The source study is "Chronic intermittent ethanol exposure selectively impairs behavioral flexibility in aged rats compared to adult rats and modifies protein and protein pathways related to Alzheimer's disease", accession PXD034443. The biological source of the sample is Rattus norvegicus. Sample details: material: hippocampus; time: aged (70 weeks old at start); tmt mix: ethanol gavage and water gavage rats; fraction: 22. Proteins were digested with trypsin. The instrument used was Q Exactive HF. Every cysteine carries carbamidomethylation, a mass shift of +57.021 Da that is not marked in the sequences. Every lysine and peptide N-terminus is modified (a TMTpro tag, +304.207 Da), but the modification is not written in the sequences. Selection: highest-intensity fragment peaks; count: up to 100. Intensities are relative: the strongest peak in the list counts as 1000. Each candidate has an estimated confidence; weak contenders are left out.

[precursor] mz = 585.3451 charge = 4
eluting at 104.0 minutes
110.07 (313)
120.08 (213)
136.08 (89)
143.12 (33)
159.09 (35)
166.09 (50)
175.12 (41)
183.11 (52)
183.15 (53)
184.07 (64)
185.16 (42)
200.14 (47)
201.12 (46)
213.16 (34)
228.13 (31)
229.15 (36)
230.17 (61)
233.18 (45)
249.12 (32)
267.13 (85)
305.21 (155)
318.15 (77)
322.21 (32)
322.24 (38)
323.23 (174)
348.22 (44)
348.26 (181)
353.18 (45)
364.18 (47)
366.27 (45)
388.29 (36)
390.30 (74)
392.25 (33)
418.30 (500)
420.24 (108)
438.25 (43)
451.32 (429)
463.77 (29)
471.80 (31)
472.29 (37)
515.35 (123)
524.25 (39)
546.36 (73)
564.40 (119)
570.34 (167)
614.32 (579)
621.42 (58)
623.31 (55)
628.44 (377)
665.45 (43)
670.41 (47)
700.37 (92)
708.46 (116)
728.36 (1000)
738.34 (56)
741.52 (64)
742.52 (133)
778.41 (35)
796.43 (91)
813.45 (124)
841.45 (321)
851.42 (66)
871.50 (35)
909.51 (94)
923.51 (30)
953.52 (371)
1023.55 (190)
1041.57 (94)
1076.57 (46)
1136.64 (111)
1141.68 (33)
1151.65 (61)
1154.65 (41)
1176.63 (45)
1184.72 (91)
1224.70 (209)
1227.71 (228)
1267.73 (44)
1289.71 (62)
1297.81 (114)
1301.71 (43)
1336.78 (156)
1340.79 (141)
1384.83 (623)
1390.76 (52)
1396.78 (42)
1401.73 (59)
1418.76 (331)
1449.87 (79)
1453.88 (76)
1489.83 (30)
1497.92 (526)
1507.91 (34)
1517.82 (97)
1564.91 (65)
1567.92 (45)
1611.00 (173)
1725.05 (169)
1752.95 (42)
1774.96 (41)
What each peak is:
mz,ion
451.32,y1 +K
564.40,y2 +I
621.42,y3 +G
708.46,y4 +S
1184.72,y8
1297.81,y9 +L
1384.83,y10 +S
1497.92,y11 +I
1611.00,y12 +L
1725.05,y13 +N
420.24,b1 +D
614.32,b3 +GH
728.36,b4 +N
841.45,b5 +L
1041.57,b7 +IS
1154.65,b8 +L
1267.73,b9 +L
1418.76,b10 +E[Cation:Na]
1517.82,b11 +V
1774.96,b14 +LSG
1023.55,b7-H2O
1136.64,b8-H2O
1401.73,b10-NH3
392.25,a1
700.37,a4
813.45,a5
1390.76,a10
1489.83,a11
183.11,internal-IS-H2O
185.16,internal-VL-CO
200.14,internal-NL-CO
201.12,internal-IS
213.16,internal-VL
228.13,internal-NL
364.18,internal-LE[Cation:Na]V
110.07,immonium H
305.21,cleaved tag
Likeliest peptide: DGHNLISLLEVLSGIK, carrying a sodium ion in place of a proton (+21.982 Da) at an undetermined site (confidence 0.90)
Protein match: Microtubule-actin cross-linking factor 1 (Macf1, D3ZHV2)
Protein positions: 108-123
Observed mass: 2337.351 Da